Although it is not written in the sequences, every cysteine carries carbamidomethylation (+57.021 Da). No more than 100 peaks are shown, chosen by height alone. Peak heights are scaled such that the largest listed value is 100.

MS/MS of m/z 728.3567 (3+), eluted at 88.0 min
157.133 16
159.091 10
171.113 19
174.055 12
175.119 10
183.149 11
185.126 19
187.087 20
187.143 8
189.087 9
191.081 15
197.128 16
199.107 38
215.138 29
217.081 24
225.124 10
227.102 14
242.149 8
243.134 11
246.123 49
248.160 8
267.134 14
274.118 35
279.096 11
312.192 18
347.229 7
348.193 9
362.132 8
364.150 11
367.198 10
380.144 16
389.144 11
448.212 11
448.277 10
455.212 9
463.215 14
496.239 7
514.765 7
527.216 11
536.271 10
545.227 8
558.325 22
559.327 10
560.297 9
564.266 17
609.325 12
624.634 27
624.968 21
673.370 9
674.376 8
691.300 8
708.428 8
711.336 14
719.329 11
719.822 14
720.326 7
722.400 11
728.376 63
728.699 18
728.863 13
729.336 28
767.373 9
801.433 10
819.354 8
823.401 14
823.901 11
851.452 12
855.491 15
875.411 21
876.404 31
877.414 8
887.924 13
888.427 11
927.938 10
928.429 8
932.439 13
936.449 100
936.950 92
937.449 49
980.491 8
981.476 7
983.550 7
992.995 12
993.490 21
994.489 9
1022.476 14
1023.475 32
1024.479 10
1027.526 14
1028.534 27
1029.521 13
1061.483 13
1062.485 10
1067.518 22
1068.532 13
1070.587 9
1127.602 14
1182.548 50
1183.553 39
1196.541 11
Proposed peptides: {"TPLPEIDLDKELQQDSGER": 0.90}
Mods: none | Monoisotopic mass: 2182.0754 Da | Share of listed intensity explained: 32% | Measured neutral mass: 2182.048 Da | Residues whose order the peaks leave open: T1-P2, I6-K10, Q14-D15, S16-E18
Fragment ions: y16^2 at 936.449, y16^2 13C at 936.950, y16^2 13C2 at 937.449, b2 at 199.107, y16^3 at 624.634, y16^3 13C at 624.968, y17^2 13C at 993.490, a2 at 171.113, b3 at 312.192, y14^2 at 823.401, y9 at 1061.483, y8 at 932.439, y15^2 at 887.924, y17^2 at 992.995, y15^2 13C at 888.427, y14^2 13C at 823.901, y4 at 448.212, y9 13C at 1062.485, y1 at 175.119, y16-17^2 at 927.938, int. PEID at 455.212, y6 at 691.300, y7 at 819.354, y5-18 at 545.227
Probably co-isolated: SWDSEEILEGYK, 2+, precursor 728.33. Ions: b2 at 274.118, y3 at 367.198, b3 at 389.144, y4 at 496.239, y5 at 609.325, y7 at 851.452, y8 at 980.491, y9 at 1067.518, y10 at 1182.548

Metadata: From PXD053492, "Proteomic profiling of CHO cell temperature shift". The sample material stems from Cricetulus griseus. Recorded for this sample: strain: CHO-K1 (monoclonal antibody producing); material: cells; medium: SFM-II; treatment: temperature shift to 31 °C. Proteolytic enzyme: trypsin. Precursors were fragmented using HCD; instrument: Orbitrap Eclipse.